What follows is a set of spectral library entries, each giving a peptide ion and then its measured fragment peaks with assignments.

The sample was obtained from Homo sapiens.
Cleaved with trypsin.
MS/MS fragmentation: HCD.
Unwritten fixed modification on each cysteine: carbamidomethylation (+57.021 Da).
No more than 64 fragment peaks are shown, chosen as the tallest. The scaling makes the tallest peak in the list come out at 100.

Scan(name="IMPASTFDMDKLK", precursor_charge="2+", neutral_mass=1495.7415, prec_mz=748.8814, peaks={101.072: 5, 102.056: 7, 104.054: (4, "imm(M)"), 110.072: 16, 120.082: (30, "imm(F)"), 129.103: (12, "y1-H2O"), 133.128: 7, 136.076: 13, 137.117: 10, 141.103: (14, "int PA-CO"), 147.114: (6, "y1"), 155.128: 4, 159.093: 4, 169.098: (22, "int PA"), 169.134: 26, 173.093: 5, 185.129: 4, 201.125: 5, 215.140: 4, 217.138: (37, "a2"), 228.135: 4, 233.167: 9, 245.133: (11, "b2"), 256.131: (8, "int PAS"), 260.198: (4, "y2"), 261.161: 8, 388.294: (5, "y3"), 444.246: 4, 456.245: 5, 477.244: 4, 578.294: (4, "y10++"), 608.808: 4, 609.308: 5, 617.811: (9, "y11-H2O++"), 619.281: (5, "b11++"), 626.819: (100, "y11++"), 634.370: 8, 673.369: 8, 674.359: 4, 692.336: (8, "y12++"), 740.887: 5, 764.397: 8, 798.387: 4, 834.429: 4, 858.727: 5, 859.064: 10, 859.391: 8, 865.342: 5, 887.493: 7, 888.480: 5, 895.429: 6, 896.455: (11, "y7"), 925.537: 11, 961.485: 4, 993.447: 5, 994.460: 6, 997.509: (9, "y8"), 998.529: 7, 1084.541: (23, "y9"), 1097.618: 4, 1106.521: 4, 1136.536: 4, 1155.570: (13, "y10"), 1252.630: (39, "y11")})
Est. probability: 99%

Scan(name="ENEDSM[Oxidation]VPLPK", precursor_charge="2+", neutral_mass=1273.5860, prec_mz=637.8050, peaks={129.103: (17, "y1-H2O"), 130.087: (5, "y1-NH3"), 136.041: 2, 147.114: (12, "y1"), 153.068: 3, 181.062: 10, 183.151: (4, "int PL-CO"), 198.089: 2, 199.073: 6, 209.057: 11, 209.130: 3, 211.146: (3, "int PL"), 216.100: (2, "a2"), 217.066: (2, "int SM[Oxidation]-H2O"), 226.084: (23, "b2-H2O"), 226.157: (25, "y2-H2O"), 227.068: (6, "b2-NH3"), 235.077: (3, "int SM[Oxidation]"), 244.097: (6, "b2"), 244.167: (100, "y2"), 245.079: (2, "int ED"), 310.105: 6, 314.101: 2, 327.132: 3, 332.093: (2, "int DSM[Oxidation]-H2O"), 334.146: (3, "int SM[Oxidation]V"), 338.100: 11, 350.104: (4, "int DSM[Oxidation]"), 355.127: (8, "b3-H2O"), 357.251: (5, "y3"), 389.112: 8, 407.123: 5, 435.117: 5, 443.128: 3, 449.174: (2, "int DSM[Oxidation]V"), 452.146: 4, 453.128: 5, 454.306: (65, "y4"), 461.135: 5, 470.156: (9, "b4-H2O"), 504.141: 2, 522.152: 4, 539.178: 7, 540.164: 3, 553.375: (16, "y5"), 557.191: (7, "b5-H2O"), 559.186: 3, 596.800: 3, 605.188: 2, 622.213: 5, 668.206: 4, 669.186: 6, 686.212: 9, 700.410: (7, "y6"), 704.232: 3, 723.443: (12, "y7-CH4SO"), 787.444: (15, "y7"), 838.474: (10, "y8-CH4SO"), 884.464: (3, "y8-H2O"), 902.471: (15, "y8"), 967.531: 5, 968.520: 3, 1013.498: (2, "y9-H2O"), 1031.522: (7, "y9")})
Est. probability: 99%

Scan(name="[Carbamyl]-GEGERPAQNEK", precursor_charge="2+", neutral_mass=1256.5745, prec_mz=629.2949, peaks={101.035: (7, "b1"), 101.071: (3, "imm(Q)"), 102.055: (16, "imm(E)"), 126.091: 15, 129.102: (24, "y1-H2O"), 130.086: (15, "y1-NH3"), 147.113: (35, "y1"), 155.127: 3, 187.071: (9, "int EG"), 216.098: (3, "int NE-CO"), 228.134: 4, 230.077: (8, "b2"), 240.134: 4, 242.150: 3, 244.093: (5, "int NE"), 258.145: (13, "y2-H2O"), 276.155: (13, "y2"), 285.156: 12, 287.098: (6, "b3"), 320.156: 7, 327.202: 6, 355.161: 3, 356.192: 2, 369.259: 2, 373.172: (5, "y3-NH3"), 390.198: (14, "y3"), 421.727: (8, "y7++"), 437.214: 5, 438.197: 4, 441.245: 4, 455.225: 10, 473.235: 21, 506.248: (2, "y9-NH3++"), 514.759: (19, "y9++"), 518.257: (4, "y4"), 526.265: 2, 529.237: 2, 544.277: 3, 556.241: (3, "b10++"), 572.242: (18, "b5"), 579.281: (6, "y10++"), 599.281: 9, 607.792: 93, 610.367: 19, 611.312: 5, 611.775: 4, 612.266: 4, 620.290: (13, "precursor-H2O++"), 620.782: (100, "precursor-NH3++"), 669.324: (3, "y6-NH3"), 686.347: (14, "y6"), 740.332: (9, "b7"), 825.393: 2, 840.396: (3, "a8"), 851.367: (3, "b8-NH3"), 868.390: (20, "b8"), 965.405: (3, "b9-NH3"), 982.433: (15, "b9"), 1028.510: (3, "y9"), 1068.471: 2, 1083.481: (3, "a10"), 1094.452: (3, "b10-NH3"), 1111.476: (17, "b10"), 1129.486: 4})
Est. probability: 99%

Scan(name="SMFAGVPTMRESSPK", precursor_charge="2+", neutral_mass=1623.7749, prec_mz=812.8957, peaks={120.081: (18, "imm(F)"), 129.103: (6, "y1-H2O"), 130.086: (2, "y1-NH3"), 136.076: 2, 143.082: 11, 147.113: (4, "y1"), 191.085: (14, "a2"), 191.117: (3, "int FA-CO"), 219.080: (21, "b2"), 219.112: (4, "int FA"), 226.156: (5, "y2-H2O"), 244.166: (20, "y2"), 249.159: 3, 273.128: 3, 276.134: (8, "int FAG"), 293.161: 2, 321.126: 4, 329.128: 2, 331.199: (3, "y3"), 334.176: 3, 345.158: 2, 347.141: 2, 347.208: 7, 348.137: (2, "b3-H2O"), 366.148: (16, "b3"), 375.203: (2, "int FAGV"), 400.202: 3, 413.219: 2, 418.220: 5, 419.172: (3, "b4-H2O"), 420.196: 5, 435.170: 2, 437.185: (4, "b4"), 449.187: 2, 466.212: (5, "a5"), 476.196: (15, "b5-H2O"), 491.234: 5, 494.207: (12, "b5"), 507.757: (2, "y9-H2O++"), 516.762: (16, "y9++"), 547.272: (3, "y5"), 548.260: 3, 565.282: (8, "a6"), 575.267: (4, "b6-H2O"), 593.277: (6, "b6"), 594.805: (6, "y11++"), 630.326: (8, "y12++"), 703.859: (12, "y13++"), 789.363: 2, 794.887: 3, 803.891: (4, "precursor-H2O++"), 904.421: 7, 935.459: (3, "y8"), 1014.506: (6, "y9-H2O"), 1015.492: (6, "y9-NH3"), 1032.515: (100, "y9"), 1131.576: (5, "y10"), 1188.604: (19, "y11"), 1207.545: 3, 1259.639: (9, "y12"), 1294.583: (2, "b12"), 1353.631: (3, "a13"), 1381.618: (9, "b13"), 1406.712: (4, "y13")})
Est. probability: 99%

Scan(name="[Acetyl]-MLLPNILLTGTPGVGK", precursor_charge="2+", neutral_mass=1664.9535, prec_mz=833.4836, peaks={129.102: (8, "y1-H2O"), 130.086: (2, "y1-NH3"), 147.113: (2, "y1"), 155.081: (2, "int PG"), 167.082: 1, 174.058: (2, "b1"), 175.119: 1, 186.124: (2, "y2-H2O"), 187.144: (6, "int LT-CO"), 199.182: (1, "int LL-CO"), 204.134: (24, "y2"), 212.103: (25, "int PN"), 215.139: (4, "int LT"), 227.175: (1, "int LL"), 254.149: (2, "int PGV"), 259.149: (4, "a2"), 262.151: 2, 287.142: (100, "b2"), 289.141: 5, 297.193: 5, 303.202: (4, "y3"), 325.187: (30, "int LPN"), 329.181: 2, 360.225: (1, "y4"), 372.233: (2, "a3"), 393.253: 1, 400.226: (18, "b3"), 409.220: 1, 410.276: 5, 421.252: 2, 423.224: 6, 438.272: (21, "int LLPN"), 439.269: 14, 457.277: (60, "y5"), 522.291: 1, 534.328: 4, 540.322: 1, 551.354: (13, "int PNILL"), 558.327: (14, "y6"), 597.337: (6, "y7-H2O"), 615.346: (24, "y7"), 617.368: 1, 624.876: (2, "y13-H2O++"), 633.876: (6, "y13++"), 634.387: 6, 651.334: 2, 652.408: 5, 698.388: (4, "y8-H2O"), 716.393: (24, "y8"), 724.408: (20, "b6"), 779.394: 4, 792.463: 2, 810.474: 2, 811.475: (4, "y9-H2O"), 829.476: (19, "y9"), 837.501: 9, 924.550: (2, "y10-H2O"), 942.562: (19, "y10"), 950.574: (2, "b8"), 1055.647: (4, "y11"), 1169.711: 1, 1248.735: (5, "y13-H2O"), 1249.726: (5, "y13-NH3"), 1266.744: (34, "y13")})
Est. probability: 99%

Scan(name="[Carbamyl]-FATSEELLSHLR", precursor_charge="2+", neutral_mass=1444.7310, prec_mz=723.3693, peaks={191.081: (70, "b1"), 191.117: 10, 219.112: 13, 229.153: 7, 262.118: (67, "b2"), 288.202: (21, "y2"), 307.238: 14, 317.160: 8, 320.160: 8, 335.170: (9, "a3"), 345.155: (15, "b3-H2O"), 363.165: (28, "b3"), 374.222: 10, 414.174: 8, 421.242: 11, 425.260: (27, "y3"), 432.184: (21, "b4-H2O"), 447.169: (8, "int TSEE"), 498.775: (6, "y8++"), 512.293: (84, "y4"), 518.208: 8, 520.309: 9, 542.294: (20, "y9++"), 561.228: (15, "b5-H2O"), 583.811: (13, "y10-H2O++"), 592.816: (46, "y10++"), 610.323: 7, 619.328: (17, "y11-H2O++"), 625.376: (60, "y5"), 628.334: (36, "y11++"), 674.846: 9, 684.420: 22, 692.863: 21, 695.418: 24, 701.868: 39, 703.343: 7, 704.414: 7, 705.853: 7, 708.282: (20, "b6"), 713.879: 50, 714.869: 24, 715.353: 11, 738.460: (53, "y6"), 748.381: 17, 755.365: 6, 797.917: 10, 799.389: 8, 821.351: 6, 851.422: 6, 867.501: (63, "y7"), 886.403: 14, 889.470: 13, 985.475: 8, 996.545: (52, "y8"), 1056.512: 8, 1065.558: (6, "y9-H2O"), 1066.553: (8, "y9-NH3"), 1069.492: 31, 1083.577: (100, "y9"), 1184.625: (62, "y10"), 1255.656: (36, "y11"), 1281.702: 17, 1296.680: 7, 1315.678: 11})
Est. probability: 99%